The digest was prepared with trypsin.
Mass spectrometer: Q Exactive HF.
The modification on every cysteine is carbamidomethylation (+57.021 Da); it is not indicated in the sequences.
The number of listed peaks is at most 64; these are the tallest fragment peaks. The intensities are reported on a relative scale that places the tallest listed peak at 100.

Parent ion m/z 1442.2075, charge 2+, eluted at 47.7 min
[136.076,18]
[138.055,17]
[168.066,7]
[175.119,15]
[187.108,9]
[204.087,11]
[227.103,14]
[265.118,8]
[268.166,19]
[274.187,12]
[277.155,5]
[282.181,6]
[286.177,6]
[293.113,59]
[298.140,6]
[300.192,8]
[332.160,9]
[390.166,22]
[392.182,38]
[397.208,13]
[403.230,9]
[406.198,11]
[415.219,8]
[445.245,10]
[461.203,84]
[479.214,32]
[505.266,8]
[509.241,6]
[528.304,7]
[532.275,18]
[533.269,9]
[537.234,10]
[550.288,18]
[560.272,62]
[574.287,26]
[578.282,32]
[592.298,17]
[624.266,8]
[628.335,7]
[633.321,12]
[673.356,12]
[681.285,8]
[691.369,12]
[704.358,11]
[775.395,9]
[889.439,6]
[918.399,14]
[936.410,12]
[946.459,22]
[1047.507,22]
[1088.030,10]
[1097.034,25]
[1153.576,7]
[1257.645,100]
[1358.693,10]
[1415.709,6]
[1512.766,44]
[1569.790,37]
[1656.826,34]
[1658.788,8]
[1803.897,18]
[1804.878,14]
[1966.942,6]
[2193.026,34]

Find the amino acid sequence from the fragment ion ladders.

The neutral mass of the precursor (m/z 1442.2075, 2+) is 2882.400 Da.

y ions: C-terminus first, starting mass water plus a proton (19.018):
y1 175.119: +156.101 = R
y2 274.187: +99.068 = V
y3 403.230: +129.043 = E
y4 532.275: +129.045 = E
y5 633.321: +101.046 = T
y6 704.358: +71.037 = A
y7 775.395: +71.037 = A
y8 889.439: +114.044 = N
y9 946.459: +57.020 = G
y10 1047.507: +101.048 = T
y12 1257.645: +210.138 = a mass that would fit L/I + P
y13 1358.693: +101.048 = T
y14 1415.709: +57.016 = G
y15 1512.766: +97.057 = P
y16 1569.790: +57.024 = G
y17 1656.826: +87.036 = S
y18 1803.897: +147.071 = F
y19 1966.942: +163.045 = Y
Spacing between the final y ion and MH+: 916.47 = a gap (residues unknown)

b ions: N-terminus first, starting mass one proton (1.007):
b2 293.113: +292.106 = a mass that would fit E + Y
b3 392.182: +99.069 = V
b4 479.214: +87.032 = S
b5 578.282: +99.068 = V
b6 691.369: +113.087 = L/I

Given the precursor mass, the b ion at 691.369 and the y ion at 1966.942 break bonds that are 226.10 apart: a mass that would fit E + P

Putting the steps together: <gap 292.106>VSVL<gap 226.10>YFSGPGT<gap 210.138>TGNAATEEVR. This is not a full sequence. I and L are not distinguished.

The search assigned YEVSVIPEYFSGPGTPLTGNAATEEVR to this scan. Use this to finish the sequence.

YE accounts for the 292.106 gap (calc. 292.106).
PE accounts for the 226.10 gap (calc. 226.095).
PL accounts for the 210.138 gap (calc. 210.137).
Calculated mass 2882.397 Da; observed 2882.400 Da.

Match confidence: 99%
Annotated peaks: y1 at 175.119; y2 at 274.187; y3 at 403.230; y4 at 532.275; y5 at 633.321; y6 at 704.358; y7 at 775.395; y8 at 889.439; y9 at 946.459; y10 at 1047.507; y12 at 1257.645; y13 at 1358.693; y14 at 1415.709; y15 at 1512.766; y16 at 1569.790; y17 at 1656.826; y18 at 1803.897; y19 at 1966.942; y21^2 at 1097.034; y22^2 at 1153.576; b2 at 293.113; b3 at 392.182; b4 at 479.214; b5 at 578.282; b6 at 691.369; y21-H2O^2 at 1088.030; b4-H2O at 461.203; b5-H2O at 560.272; b6-H2O at 673.356; a2 at 265.118; a5 at 550.288; int. VS at 187.108; int. PE at 227.103; int. VSV-H2O at 268.166; int. SVI-H2O at 282.181; int. VSV at 286.177; int. SVI at 300.192; int. PEY at 390.166; int. EVSV at 415.219; int. PEYF at 537.234; int. PEYFS at 624.266; int. PEYFSG at 681.285; imm Y at 136.076